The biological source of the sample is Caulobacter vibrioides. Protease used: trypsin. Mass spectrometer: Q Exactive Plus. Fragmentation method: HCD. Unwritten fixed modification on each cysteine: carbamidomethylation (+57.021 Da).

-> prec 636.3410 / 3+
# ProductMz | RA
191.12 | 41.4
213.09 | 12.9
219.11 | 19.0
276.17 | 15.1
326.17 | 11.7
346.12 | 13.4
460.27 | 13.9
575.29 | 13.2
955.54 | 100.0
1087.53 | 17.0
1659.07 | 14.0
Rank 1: FADETLFKPLGIDVWR
Probability: 0.90
PTMs: none; Formula: C91H135N21O24; Calculated monoisotopic mass: 1905.9989 Da; Error: +1.2 ppm; Backbone bonds with an ion: 4 of 15; Organism: Caulobacter vibrioides; Order not shown by the fragments: F1-A2, D3-K8, P9-I12, V14-R16
Ion assignments: y(8) (955.54), a(2) (191.12), b(2) (219.11), internal FK (276.17), y(3) (460.27), internal DET (346.12), y(4) (575.29)